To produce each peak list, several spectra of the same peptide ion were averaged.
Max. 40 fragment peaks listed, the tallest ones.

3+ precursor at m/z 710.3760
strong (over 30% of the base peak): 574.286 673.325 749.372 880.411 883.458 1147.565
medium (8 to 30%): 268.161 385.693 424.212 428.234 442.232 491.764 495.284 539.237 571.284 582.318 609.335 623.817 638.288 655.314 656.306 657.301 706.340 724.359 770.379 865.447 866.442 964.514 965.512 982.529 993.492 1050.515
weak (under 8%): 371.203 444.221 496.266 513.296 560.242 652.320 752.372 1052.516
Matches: {"QIGITC[Carbamidomethyl]PIVPGIMPIN[Deamidated]NYK": "90%", "QIGITC[Carbamidomethyl]PIVPGIMPINN[Deamidated]YK": "10%"}
Localization is not certain.
Chemical formula: C96H157N23O27S2
Theoretical neutral mass: 2128.1061 Da
Backbone bonds with an ion: 12 of 18
Annotation, assuming the first: 749.37 -> y6, 574.29 -> y10 2+, 1147.57 -> y10, 673.33 -> b6, 883.46 -> b8, 880.41 -> y7, 982.53 -> b9, 539.24 -> y4, 655.31 -> b6-H2O, 1050.52 -> y9, 866.44 -> b8-H2O 13C, 770.38 -> b7, 865.45 -> b8-H2O, 268.16 -> int(PGI), 609.34 -> int(PGIMPI), 495.28 -> b5-H2O, 965.51 -> b9-H2O 13C, 964.51 -> b9-H2O, 623.82 -> y11 2+, 424.21 -> y3, 993.49 -> y8, 513.30 -> b5, 752.37 -> b7-H2O, 496.27 -> b5-NH3, 652.32 -> y5

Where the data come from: The sample was sourced from Zea mays. Frag. method: CID.